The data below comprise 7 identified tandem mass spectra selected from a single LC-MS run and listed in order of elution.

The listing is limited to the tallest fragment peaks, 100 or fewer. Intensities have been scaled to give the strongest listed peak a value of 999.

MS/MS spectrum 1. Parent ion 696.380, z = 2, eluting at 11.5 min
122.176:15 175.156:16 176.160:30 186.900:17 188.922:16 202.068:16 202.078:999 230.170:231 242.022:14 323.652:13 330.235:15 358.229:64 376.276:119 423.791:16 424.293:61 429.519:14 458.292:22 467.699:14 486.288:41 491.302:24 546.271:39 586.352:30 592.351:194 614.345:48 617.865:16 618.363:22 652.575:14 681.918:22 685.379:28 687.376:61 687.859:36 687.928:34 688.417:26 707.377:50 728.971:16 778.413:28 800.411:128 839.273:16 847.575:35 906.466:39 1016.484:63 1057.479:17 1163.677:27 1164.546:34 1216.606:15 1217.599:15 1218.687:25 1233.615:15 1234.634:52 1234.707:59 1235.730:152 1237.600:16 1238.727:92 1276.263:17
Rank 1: [TMT6plex]-QQGAAN[Deamidated]TDK[TMT6plex], probability 99%
Mods: a TMT 6/10/11-plex tag on the N-terminus, deamidation on N6 and a TMT 6/10/11-plex tag on K9
Formula: C52[13C]8H100N14[15N]2O21
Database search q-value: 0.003
Ions assigned: y1 376.276; y2 491.302; y3 592.351; y4 707.377; y5 778.413; y7 906.466; b1 358.229; b2 486.288; b4 614.345; b5 685.379; b6 800.411; b8 1016.484; a1 330.235; a2 458.292; a4 586.352; parent-18^2 687.376; whole tag 230.170

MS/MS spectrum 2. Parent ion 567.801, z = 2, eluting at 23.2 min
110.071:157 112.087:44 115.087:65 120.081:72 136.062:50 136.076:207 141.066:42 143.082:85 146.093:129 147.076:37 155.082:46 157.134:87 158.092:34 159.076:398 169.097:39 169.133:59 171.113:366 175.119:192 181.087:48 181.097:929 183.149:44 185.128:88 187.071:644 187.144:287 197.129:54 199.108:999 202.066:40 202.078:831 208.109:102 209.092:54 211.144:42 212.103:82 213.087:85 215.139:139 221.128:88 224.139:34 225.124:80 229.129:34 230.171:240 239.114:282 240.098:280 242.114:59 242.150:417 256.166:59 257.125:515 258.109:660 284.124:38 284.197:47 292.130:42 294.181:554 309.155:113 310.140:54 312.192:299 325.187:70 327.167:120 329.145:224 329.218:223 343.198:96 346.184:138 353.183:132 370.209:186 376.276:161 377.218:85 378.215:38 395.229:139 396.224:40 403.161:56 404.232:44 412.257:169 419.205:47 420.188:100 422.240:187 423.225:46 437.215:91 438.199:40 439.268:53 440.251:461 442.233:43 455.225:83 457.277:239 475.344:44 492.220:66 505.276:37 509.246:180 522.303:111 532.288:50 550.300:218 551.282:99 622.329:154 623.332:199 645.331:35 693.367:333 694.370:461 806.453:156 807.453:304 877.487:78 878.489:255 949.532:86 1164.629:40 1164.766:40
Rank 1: DAAALAIYGNR, probability 99%
Mods: none
Formula: C49H79N15O16
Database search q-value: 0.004
Ions assigned: y1 175.119; y3 346.184; y4 509.246; y5 622.329; y6 693.367; y7 806.453; y8 877.487; b2 187.071; b3 258.109; b4 329.145; b5 442.233; y1-17 158.092; y4-17 492.220; b3-18 240.098; a2 159.076; internal AAL 256.166; Imm-R-17 112.087; Imm-Y 136.076

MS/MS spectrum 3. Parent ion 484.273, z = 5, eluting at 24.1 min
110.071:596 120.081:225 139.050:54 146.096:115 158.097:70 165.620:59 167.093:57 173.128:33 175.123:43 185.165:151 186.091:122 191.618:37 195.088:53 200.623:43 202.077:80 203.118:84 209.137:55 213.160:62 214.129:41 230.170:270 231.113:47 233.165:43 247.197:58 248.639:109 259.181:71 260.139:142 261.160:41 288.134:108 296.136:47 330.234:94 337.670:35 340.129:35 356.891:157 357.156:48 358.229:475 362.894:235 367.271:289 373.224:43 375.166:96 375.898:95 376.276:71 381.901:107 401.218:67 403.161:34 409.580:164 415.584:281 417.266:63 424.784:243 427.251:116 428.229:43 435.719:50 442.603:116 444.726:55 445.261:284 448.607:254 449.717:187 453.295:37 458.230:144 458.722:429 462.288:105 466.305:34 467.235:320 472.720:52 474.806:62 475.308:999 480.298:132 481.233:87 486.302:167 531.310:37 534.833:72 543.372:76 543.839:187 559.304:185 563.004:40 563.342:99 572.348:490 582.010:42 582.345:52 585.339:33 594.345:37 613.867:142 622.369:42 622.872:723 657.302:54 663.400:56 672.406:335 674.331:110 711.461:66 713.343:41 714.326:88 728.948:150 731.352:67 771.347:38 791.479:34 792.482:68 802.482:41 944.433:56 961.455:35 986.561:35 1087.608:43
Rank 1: [TMT6plex]-QSNDGT[Dehydrated]FLVTGHTDK[TMT6plex]K[TMT6plex], probability 90%
Mods: a TMT 6/10/11-plex tag on the N-terminus, dehydration on T6, a TMT 6/10/11-plex tag on K15 and a TMT 6/10/11-plex tag on K16
Formula: C98[13C]12H176N25[15N]3O32
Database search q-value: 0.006
Ions assigned: y1 376.276; y2^2 367.271; y3^2 424.784; y4^2 475.308; y5^2 543.839; y5^3 362.894; y6^2 572.348; y6^3 381.901; y7^2 622.872; y7^3 415.584; y8^2 672.406; y8^3 448.607; y9^2 728.948; y9^3 486.302; y10^2 802.482; y11^3 563.004; y12^3 582.010; b1 358.229; b2 445.261; b3 559.304; b4 674.331; b5 731.352; b7 961.455; y4-18^2 466.305; y5-18^2 534.833; y6-18^2 563.342; y7-18^2 613.867; y8-18^2 663.400; b2-18 427.251; b4-17 657.302; b5-18 713.343; b5-17 714.326; b7-17 944.433; a1 330.234; a2 417.266; a3 531.310; internal GH-28 167.093; internal LV-28 185.165; internal GH 195.088; internal T[Dehydrated]F-28 203.118; internal LV 213.160; internal T[Dehydrated]F 231.113; internal FL-28 233.165; internal FL 261.160; internal GT[Dehydrated]F 288.134; internal TGH 296.136; internal GT[Dehydrated]FL 401.218; internal DGT[Dehydrated]F 403.161; Imm-H 110.071; Imm-F 120.081; whole tag 230.170; y12^3 M+1 582.345

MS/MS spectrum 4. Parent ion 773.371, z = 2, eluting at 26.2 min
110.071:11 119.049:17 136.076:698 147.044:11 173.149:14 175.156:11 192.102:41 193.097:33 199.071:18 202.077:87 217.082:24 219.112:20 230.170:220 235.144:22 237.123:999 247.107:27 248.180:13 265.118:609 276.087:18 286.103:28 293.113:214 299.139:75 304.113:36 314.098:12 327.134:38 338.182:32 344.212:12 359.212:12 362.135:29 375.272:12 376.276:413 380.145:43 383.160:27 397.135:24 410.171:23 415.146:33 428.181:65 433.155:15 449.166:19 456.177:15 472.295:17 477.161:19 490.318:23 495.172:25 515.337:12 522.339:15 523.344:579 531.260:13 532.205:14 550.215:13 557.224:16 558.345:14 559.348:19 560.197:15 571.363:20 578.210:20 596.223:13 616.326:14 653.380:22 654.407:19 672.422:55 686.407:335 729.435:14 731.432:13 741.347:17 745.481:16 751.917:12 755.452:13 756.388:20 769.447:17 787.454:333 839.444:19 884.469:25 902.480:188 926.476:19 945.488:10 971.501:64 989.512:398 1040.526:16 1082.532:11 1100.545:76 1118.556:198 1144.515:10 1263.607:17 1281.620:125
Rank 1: TYYESDTYFK[TMT6plex], probability 99%
Mods: a TMT 6/10/11-plex tag on K10
Formula: C70[13C]4H101N12[15N]O23
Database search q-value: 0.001
Ions assigned: y1 376.276; y2 523.344; y3 686.407; y4 787.454; y5 902.480; y6 989.512; y7 1118.556; y8 1281.620; b2 265.118; b3 428.181; b4 557.224; y4-18 769.447; y5-18 884.469; y6-18 971.501; y7-18 1100.545; y8-18 1263.607; b2-18 247.107; b3-18 410.171; a2 237.123; internal ES-18 199.071; internal ES 217.082; internal SDT-18 286.103; internal YE 293.113; internal YY-28 299.139; internal SDT 304.113; internal YY 327.134; internal YES-18 362.135; internal YES 380.145; internal ESDT 433.155; internal YYE 456.177; internal YESD 495.172; Imm-Y 136.076; whole tag 230.170

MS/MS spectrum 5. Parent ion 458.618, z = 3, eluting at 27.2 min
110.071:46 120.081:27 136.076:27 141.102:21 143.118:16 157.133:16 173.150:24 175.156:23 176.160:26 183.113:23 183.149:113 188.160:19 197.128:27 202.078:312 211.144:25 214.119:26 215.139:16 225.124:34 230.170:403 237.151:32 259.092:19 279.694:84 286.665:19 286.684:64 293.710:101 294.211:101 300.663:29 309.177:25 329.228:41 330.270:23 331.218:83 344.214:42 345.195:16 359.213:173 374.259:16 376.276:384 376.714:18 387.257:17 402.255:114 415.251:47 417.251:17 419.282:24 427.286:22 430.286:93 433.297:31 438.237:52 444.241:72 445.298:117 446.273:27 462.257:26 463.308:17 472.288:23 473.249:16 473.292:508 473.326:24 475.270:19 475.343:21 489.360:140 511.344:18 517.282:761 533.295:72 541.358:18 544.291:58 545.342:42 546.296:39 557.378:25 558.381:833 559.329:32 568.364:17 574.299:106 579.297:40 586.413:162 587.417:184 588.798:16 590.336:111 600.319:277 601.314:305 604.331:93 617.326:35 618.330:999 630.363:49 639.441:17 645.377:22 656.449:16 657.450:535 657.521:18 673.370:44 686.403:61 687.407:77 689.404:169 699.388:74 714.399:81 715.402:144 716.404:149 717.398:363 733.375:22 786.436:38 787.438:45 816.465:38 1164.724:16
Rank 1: [TMT6plex]-NAEGLAPIK[TMT6plex] selected as M+3, probability 90%
Mods: a TMT 6/10/11-plex tag on the N-terminus and a TMT 6/10/11-plex tag on K9
Formula: C56[13C]8H109N13[15N]2O17
Ions assigned: y1 376.276; y2 489.360; y3 586.413; y3^2 293.710; y4 657.450; y4^2 329.228; b1 344.214; b2 415.251; b3 544.291; b4 601.314; b5 714.399; y4-18 639.441; a2 387.257; a5 686.403; whole tag 230.170; y3^2 M+1 294.211; y3 M+1 587.417; a5 M+1 687.407; b5 M+1 715.402; b5 M+2 716.404

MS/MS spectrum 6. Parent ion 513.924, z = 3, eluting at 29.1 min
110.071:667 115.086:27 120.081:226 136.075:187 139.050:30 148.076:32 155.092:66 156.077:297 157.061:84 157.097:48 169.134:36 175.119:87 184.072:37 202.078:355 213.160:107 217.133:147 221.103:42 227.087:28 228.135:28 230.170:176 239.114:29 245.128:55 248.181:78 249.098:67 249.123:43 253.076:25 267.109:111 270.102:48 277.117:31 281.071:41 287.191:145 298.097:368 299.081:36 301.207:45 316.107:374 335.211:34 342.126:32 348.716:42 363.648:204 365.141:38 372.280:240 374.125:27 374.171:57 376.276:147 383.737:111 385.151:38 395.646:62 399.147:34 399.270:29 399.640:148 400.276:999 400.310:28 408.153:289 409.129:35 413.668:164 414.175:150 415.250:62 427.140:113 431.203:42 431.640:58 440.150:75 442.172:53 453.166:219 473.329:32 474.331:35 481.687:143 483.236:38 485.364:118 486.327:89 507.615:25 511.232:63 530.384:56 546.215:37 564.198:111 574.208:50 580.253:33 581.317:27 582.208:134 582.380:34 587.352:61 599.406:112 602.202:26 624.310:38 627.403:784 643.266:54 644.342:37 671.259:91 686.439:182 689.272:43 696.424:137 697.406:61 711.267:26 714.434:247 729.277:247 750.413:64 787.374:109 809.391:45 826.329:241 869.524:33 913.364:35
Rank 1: [TMT6plex]-GLLNSPFEHC[Carbamidomethyl]H, probability 99%
Mods: a TMT 6/10/11-plex tag on the N-terminus and carbamidomethylation on C10
Formula: C65[13C]4H103N18[15N]O19S
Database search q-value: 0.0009
Peptide ends: one end was not made by the enzyme
Ions assigned: y1 156.077; y2 316.107; y3 453.166; y3^2 227.087; y4 582.208; y5 729.277; y5^2 365.141; y6 826.329; y6^2 413.668; y7 913.364; b1 287.191; b2 400.276; b4 627.403; b5 714.434; y2-18 298.097; y4-18 564.198; y5-18 711.267; b5-18 696.424; b5-17 697.406; a2 372.280; a3 485.364; a4 599.406; a5 686.439; internal PF-28 217.133; internal LN 228.135; internal EH-28 239.114; internal PF 245.128; internal EH-18 249.098; internal FE-28 249.123; internal EH 267.109; internal FE 277.117; internal PFE 374.171; internal EHC[Carbamidomethyl]-18 409.129; internal FEH 414.175; internal EHC[Carbamidomethyl] 427.140; internal PFEH 511.232; internal FEHC[Carbamidomethyl] 574.208; internal PFEHC[Carbamidomethyl] 671.259; Imm-H 110.071; Imm-F 120.081; whole tag 230.170

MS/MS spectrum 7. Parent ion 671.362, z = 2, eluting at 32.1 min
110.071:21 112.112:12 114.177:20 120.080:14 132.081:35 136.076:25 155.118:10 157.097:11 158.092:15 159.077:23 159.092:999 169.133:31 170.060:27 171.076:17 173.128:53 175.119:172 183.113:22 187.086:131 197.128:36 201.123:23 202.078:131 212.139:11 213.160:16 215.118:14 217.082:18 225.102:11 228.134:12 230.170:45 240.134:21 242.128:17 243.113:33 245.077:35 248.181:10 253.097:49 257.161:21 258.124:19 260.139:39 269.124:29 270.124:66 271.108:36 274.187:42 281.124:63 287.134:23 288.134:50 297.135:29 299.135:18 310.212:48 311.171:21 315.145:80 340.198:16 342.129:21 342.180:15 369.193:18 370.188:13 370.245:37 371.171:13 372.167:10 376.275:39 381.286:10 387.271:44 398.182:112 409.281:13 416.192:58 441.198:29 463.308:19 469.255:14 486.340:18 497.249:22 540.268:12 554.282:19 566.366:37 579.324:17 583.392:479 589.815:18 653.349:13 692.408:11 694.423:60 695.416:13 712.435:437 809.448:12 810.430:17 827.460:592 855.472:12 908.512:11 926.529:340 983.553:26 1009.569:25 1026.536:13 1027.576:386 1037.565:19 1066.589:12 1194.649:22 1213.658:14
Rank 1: GAWTVDEPVLVR, probability 99%
Mods: none
Formula: C61H96N16O18
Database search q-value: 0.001
Ions assigned: y1 175.119; y2 274.187; y3 387.271; y4 486.340; y5 583.392; y6 712.435; y7 827.460; y8 926.529; y9 1027.576; y10 1213.658; b3 315.145; b4 416.192; y1-17 158.092; y2-17 257.161; y3-17 370.245; y5-17 566.366; y6-18 694.423; y7-18 809.448; y7-17 810.430; y8-18 908.512; y9-18 1009.569; b3-18 297.135; b4-18 398.182; b5-18 497.249; internal PV-28 169.133; internal TV-28 173.128; internal TV-18 183.113; internal PV 197.128; internal TV 201.123; internal VL 213.160; internal DE-28 217.082; internal DE 245.077; internal AW 258.124; internal WT-28 260.139; internal WT-18 270.124; internal WT 288.134; internal PVL 310.212; internal DEP 342.129; internal PVLV 409.281; internal VDEP 441.198; Imm-W 159.092

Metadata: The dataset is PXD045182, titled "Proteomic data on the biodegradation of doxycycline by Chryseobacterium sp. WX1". Origin (species): Chryseobacterium sp. P567. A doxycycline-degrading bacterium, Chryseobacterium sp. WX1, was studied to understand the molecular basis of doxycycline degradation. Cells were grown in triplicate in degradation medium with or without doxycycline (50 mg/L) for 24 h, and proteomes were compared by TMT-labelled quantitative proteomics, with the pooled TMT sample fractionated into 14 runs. The sample: strain: WX1; material: cells; time: 24 h; medium: doxycycline degradation medium. The peptides come from proteins digested with trypsin. Instrument used: Orbitrap Exploris 480. Fragmentation used: HCD.